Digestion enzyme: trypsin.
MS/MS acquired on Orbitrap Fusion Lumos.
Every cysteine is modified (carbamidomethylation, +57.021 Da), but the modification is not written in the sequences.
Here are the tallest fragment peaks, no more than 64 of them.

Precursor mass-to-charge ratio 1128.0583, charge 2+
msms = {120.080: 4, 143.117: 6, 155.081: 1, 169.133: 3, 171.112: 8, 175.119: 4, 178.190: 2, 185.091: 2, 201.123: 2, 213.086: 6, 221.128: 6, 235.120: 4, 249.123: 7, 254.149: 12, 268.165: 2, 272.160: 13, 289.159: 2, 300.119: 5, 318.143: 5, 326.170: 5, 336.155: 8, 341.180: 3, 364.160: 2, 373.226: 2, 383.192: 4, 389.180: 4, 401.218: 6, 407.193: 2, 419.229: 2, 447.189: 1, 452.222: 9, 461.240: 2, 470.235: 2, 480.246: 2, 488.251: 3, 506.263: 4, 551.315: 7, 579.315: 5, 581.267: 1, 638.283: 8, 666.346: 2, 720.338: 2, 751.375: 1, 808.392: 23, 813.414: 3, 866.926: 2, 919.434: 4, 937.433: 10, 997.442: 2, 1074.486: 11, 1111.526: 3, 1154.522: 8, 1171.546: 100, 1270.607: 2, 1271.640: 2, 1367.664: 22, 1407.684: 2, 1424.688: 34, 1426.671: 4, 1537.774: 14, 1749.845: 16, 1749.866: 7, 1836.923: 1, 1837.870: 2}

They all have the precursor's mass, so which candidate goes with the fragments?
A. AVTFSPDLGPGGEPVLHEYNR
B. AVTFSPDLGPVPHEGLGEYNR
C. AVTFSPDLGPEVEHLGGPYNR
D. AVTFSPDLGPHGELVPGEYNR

B.

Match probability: 99%
Ion assignments: immonium F 120.080 | a2+ 143.117 | GP internal 155.081 | b2+ 171.112 | y1+ 175.119 | SP internal 185.091 | VT internal 201.123 | PD internal 213.086 | TF-CO internal 221.128 | PH internal 235.120 | TF internal 249.123 | b3-H2O+ 254.149 | LGP internal 268.165 | b3+ 272.160 | y2+ 289.159 | SPD internal 300.119 | TFS-H2O internal 318.143 | PDL internal 326.170 | TFS internal 336.155 | PHE internal 364.160 | PDLG internal 383.192 | b4-H2O+ 401.218 | b4+ 419.229 | FSPD internal 447.189 | y3+ 452.222 | PDLGP internal 480.246 | b5-H2O+ 488.251 | b5+ 506.263 | PDLGPV internal 579.315 | y4+ 581.267 | y5+ 638.283 | y6+ 751.375 | y7+ 808.392 | b8-H2O+ 813.414 | y16-NH3++ 866.926 | y8-H2O+ 919.434 | y8+ 937.433 | y9+ 1074.486 | y10-NH3+ 1154.522 | y10+ 1171.546 | y11+ 1270.607 | y12+ 1367.664 | y13-NH3+ 1407.684 | y13+ 1424.688 | y14+ 1537.774 | y16+ 1749.845